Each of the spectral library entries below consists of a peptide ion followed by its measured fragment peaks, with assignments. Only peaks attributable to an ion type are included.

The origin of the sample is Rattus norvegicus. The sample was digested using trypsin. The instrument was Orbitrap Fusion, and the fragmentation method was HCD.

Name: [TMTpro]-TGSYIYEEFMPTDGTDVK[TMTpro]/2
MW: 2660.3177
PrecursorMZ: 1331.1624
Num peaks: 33
120.081 6 Imm-F
136.076 7 Imm-Y
305.214 32 intact tag
314.134 3 int PTD
378.267 5 a1
406.262 32 b1
422.155 4 int YEE
451.319 100 y1
463.283 11 b2
522.320 11 a3
550.315 37 b3
550.388 61 y2
569.221 8 int YEEF
587.230 13 int PTDGTD
665.414 21 y3
685.383 30 a4
695.367 13 b4-H2O
713.378 68 b4
766.462 6 y4
798.467 18 a5
823.484 42 y5
826.462 59 b5
938.511 10 y6
961.531 5 a6
989.525 24 b6
1021.546 4 y7-H2O
1118.570 21 b7
1136.611 51 y8
1247.611 36 b8
1267.648 7 y9
1366.688 8 a9
1394.679 19 b9
1525.721 9 b10
Estimated confidence: confident, 99%

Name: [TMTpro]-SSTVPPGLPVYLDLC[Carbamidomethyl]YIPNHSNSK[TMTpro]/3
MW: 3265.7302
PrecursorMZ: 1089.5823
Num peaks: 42
136.076 4 Imm-Y
155.081 2 int PG
169.133 10 int VP-CO
197.128 11 int VP
252.134 10 int PPG
268.165 2 int PGL
305.214 5 intact tag
349.162 3 int PNH
360.191 12 int PVY
365.218 22 int PPGL
389.149 2 int DLC[Carbamidomethyl]
392.181 6 int YLD
392.246 7 b1
429.741 4 y5-H2O^2+
438.746 8 y5^2+
451.320 9 y1
464.286 2 int PGLPV
473.275 4 int LPVY
479.278 7 b2
535.781 5 y7-NH3^2+
538.351 9 y2
544.294 13 y7^2+
552.331 6 a3
561.339 11 int PPGLPV
562.315 11 b3-H2O
580.326 36 b3
588.302 15 int PVYLD
635.368 6 y3-NH3
651.399 16 a4
661.384 15 b4-H2O
679.394 100 b4
739.426 18 y4
776.447 3 b5
876.485 10 y5
930.520 6 b7
990.528 4 y6
1015.609 3 a8
1043.604 24 b8
1069.567 3 y7-H2O
1070.557 6 y7-NH3
1087.580 37 y7
1200.664 3 y8
Estimated confidence: confident, 99%

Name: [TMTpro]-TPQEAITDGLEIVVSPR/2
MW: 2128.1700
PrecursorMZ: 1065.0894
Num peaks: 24
158.092 6 y1-NH3
175.119 28 y1
255.145 13 y2-NH3
272.171 11 y2
305.214 41 intact tag
342.177 6 y3-NH3
355.161 12 int PQE
359.203 8 y3
378.267 29 a1
406.261 100 b1
426.198 12 int PQEA
458.271 5 y4
475.319 28 a2
557.339 8 y5
631.372 7 b3
670.423 12 y6
760.414 10 b4
831.452 10 b5
944.535 7 b6
969.571 52 y9
1185.644 9 y11
1186.647 12 y11 isotope
1369.766 6 y13
1723.918 6 y16
Estimated confidence: confident, 99%

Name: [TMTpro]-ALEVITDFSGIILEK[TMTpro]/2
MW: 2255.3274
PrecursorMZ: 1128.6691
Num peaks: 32
120.081 6 Imm-F
305.214 28 intact tag
348.256 18 a1
364.150 3 int TDF
376.251 61 b1
451.319 63 y1
489.335 38 b2
562.351 6 y2-H2O
580.362 30 y2
590.382 11 a3
618.377 100 b3
689.451 12 a4
693.445 49 y3
717.445 74 b4
802.534 4 a5
806.529 22 y4
830.529 47 b5
919.612 5 y5
931.577 11 b6
976.633 13 y6
1046.604 34 b7
1063.666 9 y7
1193.671 6 b8
1210.736 8 y8
1262.689 4 b9-H2O
1280.709 6 b9
1337.723 12 b10
1426.811 7 y10
1450.809 12 b11
1539.887 4 y11
1563.889 7 b12
1768.004 5 y13
Estimated confidence: confident, 99%

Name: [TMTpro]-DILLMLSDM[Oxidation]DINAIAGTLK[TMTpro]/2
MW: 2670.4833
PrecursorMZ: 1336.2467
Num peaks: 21
305.215 16 intact tag
420.241 91 b1
451.320 83 y1
505.330 13 a2
533.325 88 b2
564.404 33 y2
618.415 11 a3
646.409 91 b3
665.451 13 y3
722.472 42 y4
731.496 13 a4
759.493 100 b4
793.509 48 y5
890.533 64 b5
906.595 20 y6
977.630 18 y7
1003.618 37 b6
1091.669 12 y8
1205.678 15 b8
1403.739 13 b10-CH4SO
1516.819 8 b11-CH4SO
Estimated confidence: confident, 99%

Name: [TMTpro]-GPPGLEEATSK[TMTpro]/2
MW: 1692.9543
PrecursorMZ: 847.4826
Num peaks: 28
252.134 7 int PPG
305.214 59 intact tag
334.241 8 a1
362.236 100 b1
365.218 11 int PPGL
451.320 53 y1
459.288 9 b2
494.261 19 int PPGLE
538.352 39 y2
613.363 21 b4
618.343 13 y9^2+
623.303 11 int PPGLEE
639.399 35 y3
666.869 78 y10^2+
698.452 14 a5
710.436 29 y4
726.446 24 b5
838.476 7 precursor-H2O^2+
839.479 21 y5
855.488 21 b6
968.520 20 y6
984.531 25 b7
1055.567 17 b8
1138.620 13 y8
1156.613 11 b9
1235.679 24 y9
1243.651 9 b10
1332.731 48 y10
Estimated confidence: confident, 99%